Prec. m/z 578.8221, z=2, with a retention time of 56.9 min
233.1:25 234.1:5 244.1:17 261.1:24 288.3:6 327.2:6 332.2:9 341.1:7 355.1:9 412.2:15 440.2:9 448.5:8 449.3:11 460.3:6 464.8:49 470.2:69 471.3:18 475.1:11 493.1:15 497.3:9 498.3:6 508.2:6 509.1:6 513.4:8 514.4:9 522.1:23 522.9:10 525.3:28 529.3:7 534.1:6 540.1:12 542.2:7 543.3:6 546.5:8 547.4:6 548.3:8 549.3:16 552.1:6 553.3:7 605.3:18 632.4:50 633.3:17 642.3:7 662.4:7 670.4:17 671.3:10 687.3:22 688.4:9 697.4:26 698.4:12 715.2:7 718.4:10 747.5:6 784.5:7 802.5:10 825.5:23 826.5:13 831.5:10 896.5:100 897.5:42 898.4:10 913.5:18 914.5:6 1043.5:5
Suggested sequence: IFAQNLPEPK [high]
Modifications: none
Chemical formula: C54H85N13O15
Mass error: +0.7 ppm
Explained intensity: 49%
Bonds covered: 7 of 9
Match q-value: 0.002
Measured neutral mass: 1155.630 Da
Fragment assignments: 896.5 = y8; 470.2 = y4; 897.5 = y8 iso1; 697.4 = y6; 233.1 = a2; 261.1 = b2; 825.5 = y7; 687.3 = b6; 471.3 = y4 iso1; 913.5 = b8; 670.4 = b6-NH3; 244.1 = y2; 826.5 = y7 iso1; 698.4 = y6 iso1; 355.1 = y3-H2O; 332.2 = b3; 688.4 = b6 iso1; 784.5 = b7; 460.3 = b4; 914.5 = b8 iso1; 1043.5 = y9

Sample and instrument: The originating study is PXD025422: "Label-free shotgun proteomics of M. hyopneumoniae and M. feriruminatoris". The study's record names Mesomycoplasma hyopneumoniae 232 and Mycoplasma feriruminatoris. Experimental condition: strain: 232; material: cells; medium: Hayflick medium without glucose with 0.5% sodium pyruvate; time: 48 h growth. Digestion was done with trypsin. Recorded with CID fragmentation (instrument: LTQ Orbitrap Velos). Low-resolution MS/MS; allow 0.5 m/z on fragment masses.